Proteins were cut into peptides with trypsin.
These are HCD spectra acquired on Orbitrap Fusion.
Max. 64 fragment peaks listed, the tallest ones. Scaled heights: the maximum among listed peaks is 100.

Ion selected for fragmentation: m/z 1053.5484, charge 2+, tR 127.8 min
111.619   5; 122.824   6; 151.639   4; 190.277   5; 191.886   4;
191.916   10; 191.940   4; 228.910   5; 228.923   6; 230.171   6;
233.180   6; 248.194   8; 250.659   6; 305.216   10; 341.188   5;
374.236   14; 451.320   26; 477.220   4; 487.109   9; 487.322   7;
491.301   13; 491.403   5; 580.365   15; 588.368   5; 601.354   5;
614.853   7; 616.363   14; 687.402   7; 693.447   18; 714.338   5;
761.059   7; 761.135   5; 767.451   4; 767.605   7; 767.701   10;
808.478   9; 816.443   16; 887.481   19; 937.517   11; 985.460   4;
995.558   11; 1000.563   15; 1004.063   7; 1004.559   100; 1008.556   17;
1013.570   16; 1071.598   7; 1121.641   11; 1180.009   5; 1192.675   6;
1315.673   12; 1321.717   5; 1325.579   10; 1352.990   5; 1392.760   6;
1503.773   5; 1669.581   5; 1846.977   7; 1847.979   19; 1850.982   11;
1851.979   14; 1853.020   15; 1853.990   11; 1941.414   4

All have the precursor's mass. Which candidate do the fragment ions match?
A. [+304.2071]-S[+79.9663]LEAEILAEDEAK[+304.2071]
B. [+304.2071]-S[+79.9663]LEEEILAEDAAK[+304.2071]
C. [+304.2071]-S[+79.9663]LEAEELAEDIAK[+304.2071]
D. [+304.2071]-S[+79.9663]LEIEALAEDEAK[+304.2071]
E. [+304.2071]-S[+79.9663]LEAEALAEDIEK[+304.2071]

(E)
Ion matches (b and y): 5 for A, 3 for B, 5 for C, 3 for D and 12 for E.

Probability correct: 0.99
Fragment ions: 305.216 whole tag, 451.320 y1, 487.322 b2-H3PO4, 580.365 y2, 616.363 b3-H3PO4, 687.402 b4-H3PO4, 693.447 y3, 714.338 b3, 808.478 y4, 816.443 b5-H3PO4, 887.481 b6-H3PO4, 937.517 y5, 985.460 b6, 1000.563 b7-H3PO4, 1004.559 precursor-H3PO4++, 1008.556 y6, 1071.598 b8-H3PO4, 1121.641 y7, 1192.675 y8, 1315.673 b10-H3PO4, 1321.717 y9, 1392.760 y10